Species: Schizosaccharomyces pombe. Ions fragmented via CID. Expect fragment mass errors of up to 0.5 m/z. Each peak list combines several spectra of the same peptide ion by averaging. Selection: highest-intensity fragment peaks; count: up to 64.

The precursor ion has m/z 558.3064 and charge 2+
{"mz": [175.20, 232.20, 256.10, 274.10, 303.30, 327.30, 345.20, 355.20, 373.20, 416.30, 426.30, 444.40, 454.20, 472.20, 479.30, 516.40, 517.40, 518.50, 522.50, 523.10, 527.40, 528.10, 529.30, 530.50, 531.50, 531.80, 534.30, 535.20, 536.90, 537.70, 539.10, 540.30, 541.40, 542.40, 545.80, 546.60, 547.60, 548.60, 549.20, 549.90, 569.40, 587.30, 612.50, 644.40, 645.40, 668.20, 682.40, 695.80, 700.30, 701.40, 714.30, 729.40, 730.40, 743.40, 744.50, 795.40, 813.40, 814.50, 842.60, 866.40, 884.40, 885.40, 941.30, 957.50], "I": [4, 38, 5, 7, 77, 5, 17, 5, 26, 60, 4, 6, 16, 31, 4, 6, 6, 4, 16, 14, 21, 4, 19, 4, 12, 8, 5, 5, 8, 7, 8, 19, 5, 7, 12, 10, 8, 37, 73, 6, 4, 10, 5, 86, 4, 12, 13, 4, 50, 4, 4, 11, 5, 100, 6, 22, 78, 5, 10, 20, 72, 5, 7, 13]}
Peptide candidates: {"GTDVVDILAGR": 0.99}
Modified residues: none | Formula: C47H82N14O17 | Explained intensity: 75% | Cleavages seen: 9 of 10 | Organism: Schizosaccharomyces pombe | Order not shown by the fragments: G1-T2
Marked peaks: y1 = 175.20, y2 = 232.20, b3-H2O = 256.10, b3 = 274.10, y3 = 303.30, a4 = 345.20, b4-H2O = 355.20, b4 = 373.20, y4 = 416.30, b5-H2O = 454.20, b5 = 472.20, y9^2+ = 479.30, y5 = 529.30, parent-H2O^2+ = 549.20, b6 = 587.30, y6 = 644.40, y6 isotope = 645.40, b7-H2O = 682.40, b7 = 700.30, b7 isotope = 701.40, y7 = 743.40, y7 isotope = 744.50, b8-H2O = 795.40, b8 = 813.40, b8 isotope = 814.50, y8 = 842.60, b9-H2O = 866.40, b9 = 884.40, b9 isotope = 885.40, y9 = 957.50